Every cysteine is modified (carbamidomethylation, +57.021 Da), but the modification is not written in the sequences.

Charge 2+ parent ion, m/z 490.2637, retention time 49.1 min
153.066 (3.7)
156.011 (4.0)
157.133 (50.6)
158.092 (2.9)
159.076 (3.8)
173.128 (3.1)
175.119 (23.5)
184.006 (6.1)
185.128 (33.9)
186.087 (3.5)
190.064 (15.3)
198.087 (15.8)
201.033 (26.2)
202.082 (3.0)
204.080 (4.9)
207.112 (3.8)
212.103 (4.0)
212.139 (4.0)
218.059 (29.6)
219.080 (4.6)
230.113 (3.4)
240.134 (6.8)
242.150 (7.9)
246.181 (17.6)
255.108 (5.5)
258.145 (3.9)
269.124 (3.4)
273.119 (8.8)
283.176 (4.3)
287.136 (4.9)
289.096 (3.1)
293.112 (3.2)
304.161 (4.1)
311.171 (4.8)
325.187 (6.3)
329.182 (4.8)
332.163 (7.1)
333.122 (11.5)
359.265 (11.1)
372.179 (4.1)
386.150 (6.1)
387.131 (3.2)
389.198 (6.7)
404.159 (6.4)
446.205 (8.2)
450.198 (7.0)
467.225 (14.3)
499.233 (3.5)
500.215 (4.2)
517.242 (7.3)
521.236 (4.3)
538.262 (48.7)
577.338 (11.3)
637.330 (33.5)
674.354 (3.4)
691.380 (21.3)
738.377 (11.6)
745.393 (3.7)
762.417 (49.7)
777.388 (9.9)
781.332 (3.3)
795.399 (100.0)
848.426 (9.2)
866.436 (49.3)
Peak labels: 175.119 is y1 +R, 304.161 is y2 +E, 467.225 is y3 +Y, 538.262 is y4 +A, 637.330 is y5 +V, 738.377 is y6 +T, 795.399 is y7 +G, 866.436 is y8 +A, 185.128 is b2 +LA, 242.150 is b3 +G, 158.092 is y1-NH3, 287.136 is y2-NH3, 450.198 is y3-NH3, 521.236 is y4-NH3, 777.388 is y7-H2O, 389.198 is y7-H2O(2+), 848.426 is y8-H2O, 325.187 is b4-H2O, 157.133 is a2, 159.076 is int. GT, 212.103 is int. AGT-H2O, 230.113 is int. AGT, 240.134 is int. GTV-H2O, 258.145 is int. GTV, 293.112 is int. YE, 329.182 is int. AGTV
Peptide: LAGTVAYER
ID confidence: 99%
PTMs: none
Elemental formula: C43H70N12O14
Calculated mass: 978.5134 Da
Error: -0.6 ppm
Share of listed intensity explained: 57%
Bonds covered: 8 of 8
Protein match: Leucine-binding protein domain-containing protein (SPO0398, Q5LWE4)
Neutral mass: 978.513 Da
Likely interfering peptide: GCANSMLVK [z=2] - 218.059 is b2, 246.181 is y2, 289.096 is b3, 359.265 is y3, 577.338 is y5, 691.380 is y6, 762.417 is y7

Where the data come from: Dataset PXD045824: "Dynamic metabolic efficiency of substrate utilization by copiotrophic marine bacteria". Species in the dataset: Alteromonas macleodii and Ruegeria pomeroyi DSS-3. Sample conditions: strain: DSS-3; material: cells; medium: acetate. Enzymatic digestion was performed using trypsin. Source instrument: Orbitrap Fusion.